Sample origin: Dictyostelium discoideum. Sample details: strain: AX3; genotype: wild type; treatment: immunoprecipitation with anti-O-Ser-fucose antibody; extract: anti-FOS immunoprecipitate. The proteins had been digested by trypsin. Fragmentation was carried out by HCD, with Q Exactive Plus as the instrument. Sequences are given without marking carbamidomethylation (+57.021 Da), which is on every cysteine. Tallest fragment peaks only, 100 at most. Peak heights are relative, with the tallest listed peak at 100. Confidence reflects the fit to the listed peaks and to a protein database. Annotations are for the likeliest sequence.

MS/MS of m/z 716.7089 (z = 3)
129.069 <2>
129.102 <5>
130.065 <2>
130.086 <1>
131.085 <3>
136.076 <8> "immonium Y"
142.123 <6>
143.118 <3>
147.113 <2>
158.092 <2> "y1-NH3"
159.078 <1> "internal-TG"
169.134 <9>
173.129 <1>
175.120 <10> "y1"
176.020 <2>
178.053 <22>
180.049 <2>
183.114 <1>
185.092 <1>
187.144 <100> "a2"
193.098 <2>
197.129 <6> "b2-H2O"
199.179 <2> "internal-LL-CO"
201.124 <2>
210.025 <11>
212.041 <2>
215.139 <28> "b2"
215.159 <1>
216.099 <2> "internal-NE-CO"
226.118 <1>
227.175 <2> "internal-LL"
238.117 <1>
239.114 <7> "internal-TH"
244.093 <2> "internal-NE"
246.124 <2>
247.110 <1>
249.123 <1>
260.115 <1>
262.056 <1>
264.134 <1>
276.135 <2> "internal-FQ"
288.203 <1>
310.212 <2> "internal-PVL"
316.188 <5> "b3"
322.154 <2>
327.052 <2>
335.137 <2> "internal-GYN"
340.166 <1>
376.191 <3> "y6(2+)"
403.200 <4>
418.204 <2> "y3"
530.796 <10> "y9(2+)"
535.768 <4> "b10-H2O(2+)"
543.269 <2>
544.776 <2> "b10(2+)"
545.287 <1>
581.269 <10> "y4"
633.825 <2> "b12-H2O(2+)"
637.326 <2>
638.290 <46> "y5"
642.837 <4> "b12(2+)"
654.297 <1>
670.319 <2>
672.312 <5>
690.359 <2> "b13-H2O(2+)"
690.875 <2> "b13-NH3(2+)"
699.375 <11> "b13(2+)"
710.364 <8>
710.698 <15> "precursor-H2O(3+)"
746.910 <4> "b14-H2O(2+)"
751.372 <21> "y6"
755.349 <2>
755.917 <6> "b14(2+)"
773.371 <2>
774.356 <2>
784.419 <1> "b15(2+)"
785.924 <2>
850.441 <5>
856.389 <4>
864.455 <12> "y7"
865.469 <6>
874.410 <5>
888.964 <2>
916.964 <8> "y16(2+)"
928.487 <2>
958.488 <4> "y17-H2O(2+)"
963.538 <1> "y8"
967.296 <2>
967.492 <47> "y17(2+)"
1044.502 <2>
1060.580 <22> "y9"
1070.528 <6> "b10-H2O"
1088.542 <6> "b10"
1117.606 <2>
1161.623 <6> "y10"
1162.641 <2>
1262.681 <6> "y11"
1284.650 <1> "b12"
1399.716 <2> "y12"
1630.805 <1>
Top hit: TITGFQTHTTPVLLGYNER, probability 0.99
Modified residues: none
Elemental formula: C96H150N26O30
Error: +1.7 ppm
Matched intensity: 73%
Cleavages seen: 13 of 18
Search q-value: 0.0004
Species: Dictyostelium discoideum